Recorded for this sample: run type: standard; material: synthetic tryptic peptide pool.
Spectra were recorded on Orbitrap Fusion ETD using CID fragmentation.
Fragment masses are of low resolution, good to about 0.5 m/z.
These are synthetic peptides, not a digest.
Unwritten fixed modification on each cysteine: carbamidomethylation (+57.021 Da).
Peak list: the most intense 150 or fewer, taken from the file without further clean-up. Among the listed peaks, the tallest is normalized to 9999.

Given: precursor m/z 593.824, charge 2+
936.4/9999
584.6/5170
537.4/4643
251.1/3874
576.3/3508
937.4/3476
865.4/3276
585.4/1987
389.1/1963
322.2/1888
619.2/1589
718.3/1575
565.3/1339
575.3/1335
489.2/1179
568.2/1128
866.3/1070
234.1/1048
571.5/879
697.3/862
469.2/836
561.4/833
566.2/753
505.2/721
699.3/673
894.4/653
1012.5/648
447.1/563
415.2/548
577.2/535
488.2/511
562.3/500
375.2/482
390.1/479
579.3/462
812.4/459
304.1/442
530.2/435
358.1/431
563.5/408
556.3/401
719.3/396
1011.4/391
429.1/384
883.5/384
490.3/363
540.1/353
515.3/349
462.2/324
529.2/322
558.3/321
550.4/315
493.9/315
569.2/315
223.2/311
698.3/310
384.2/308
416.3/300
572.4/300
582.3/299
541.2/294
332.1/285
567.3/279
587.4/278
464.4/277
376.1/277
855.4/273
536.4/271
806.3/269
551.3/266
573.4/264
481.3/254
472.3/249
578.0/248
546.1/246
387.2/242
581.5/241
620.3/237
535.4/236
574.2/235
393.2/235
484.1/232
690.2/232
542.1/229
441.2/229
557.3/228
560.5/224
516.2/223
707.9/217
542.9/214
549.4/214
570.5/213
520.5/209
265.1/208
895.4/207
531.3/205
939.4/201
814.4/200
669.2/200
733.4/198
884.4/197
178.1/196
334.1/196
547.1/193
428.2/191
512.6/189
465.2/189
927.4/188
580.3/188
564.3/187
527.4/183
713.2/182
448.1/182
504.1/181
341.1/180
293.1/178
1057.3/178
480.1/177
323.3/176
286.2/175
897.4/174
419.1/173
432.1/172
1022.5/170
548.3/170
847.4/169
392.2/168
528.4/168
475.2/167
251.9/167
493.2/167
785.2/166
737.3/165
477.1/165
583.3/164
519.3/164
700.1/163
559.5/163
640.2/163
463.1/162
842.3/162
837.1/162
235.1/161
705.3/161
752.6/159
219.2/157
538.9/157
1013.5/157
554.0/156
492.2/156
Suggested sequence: IHAFVMLAER
Assignment confidence: 99%
Monoisotopic mass: 1185.6328 Da; Share of listed intensity explained: 51%; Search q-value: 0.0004
Marked peaks: [(375.2, "y3"), (488.2, "y4"), (619.2, "y5"), (718.3, "y6"), (865.4, "y7"), (936.4, "y8"), (537.4, "y9²⁺"), (251.1, "b2"), (322.2, "b3"), (469.2, "b4"), (568.2, "b5"), (699.3, "b6"), (812.4, "b7"), (883.5, "b8"), (1012.5, "b9"), (358.1, "y3-NH3"), (234.1, "b2-NH3"), (441.2, "a4"), (584.6, "p-H2O²⁺"), (569.2, "b5 iso1"), (620.3, "y5 iso1"), (700.1, "b6 iso1"), (719.3, "y6 iso1"), (866.3, "y7 iso1"), (884.4, "b8 iso1"), (937.4, "y8 iso1"), (1013.5, "b9 iso1")]